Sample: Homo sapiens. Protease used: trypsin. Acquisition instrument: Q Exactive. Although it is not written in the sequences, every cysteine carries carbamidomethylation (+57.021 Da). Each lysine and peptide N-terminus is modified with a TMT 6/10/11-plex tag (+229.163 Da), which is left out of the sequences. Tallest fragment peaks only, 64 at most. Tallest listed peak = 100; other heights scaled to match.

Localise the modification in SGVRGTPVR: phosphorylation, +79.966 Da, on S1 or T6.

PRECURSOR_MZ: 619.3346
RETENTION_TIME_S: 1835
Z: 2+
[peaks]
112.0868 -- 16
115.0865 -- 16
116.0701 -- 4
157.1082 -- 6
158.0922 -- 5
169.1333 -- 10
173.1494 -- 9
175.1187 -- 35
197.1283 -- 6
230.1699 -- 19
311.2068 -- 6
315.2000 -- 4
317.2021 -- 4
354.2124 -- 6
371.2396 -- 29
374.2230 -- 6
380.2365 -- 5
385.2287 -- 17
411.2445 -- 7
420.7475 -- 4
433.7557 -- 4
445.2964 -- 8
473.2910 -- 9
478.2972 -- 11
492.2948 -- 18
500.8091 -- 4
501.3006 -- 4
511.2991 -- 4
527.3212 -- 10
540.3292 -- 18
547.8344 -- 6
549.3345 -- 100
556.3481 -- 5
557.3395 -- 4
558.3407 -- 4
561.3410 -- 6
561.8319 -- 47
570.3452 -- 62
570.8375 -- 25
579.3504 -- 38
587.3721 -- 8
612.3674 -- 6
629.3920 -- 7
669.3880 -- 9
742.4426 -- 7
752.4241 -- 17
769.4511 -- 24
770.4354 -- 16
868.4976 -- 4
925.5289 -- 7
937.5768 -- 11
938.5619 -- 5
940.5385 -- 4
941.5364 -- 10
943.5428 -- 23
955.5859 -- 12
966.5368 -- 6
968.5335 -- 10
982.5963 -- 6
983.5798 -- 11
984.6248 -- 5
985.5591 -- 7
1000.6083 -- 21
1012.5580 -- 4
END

The modification is on T6: SGVRGT[Phospho]PVR. Evidence: b2 at 374.2230, b3 at 473.2910 and b4 at 629.3920. Fits T6. Does not fit S1.

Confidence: 0.99
Marked peaks: p-H3PO4++ (570.3452); y1 (175.1187); y3 (371.2396); b6-H3PO4 (769.4511); whole tag (230.1699); b6-H3PO4++ (385.2287); imm R-NH3 (112.0868); b5-NH3 (669.3880); b3 (473.2910); a3 (445.2964); b4 (629.3920); y1-H2O (157.1082); y3-NH3 (354.2124); b2 (374.2230); b4-NH3 (612.3674); y1-NH3 (158.0922); b1 (317.2021); b7-H3PO4++ (433.7557); y5-H3PO4 (511.2991); b4++ (315.2000)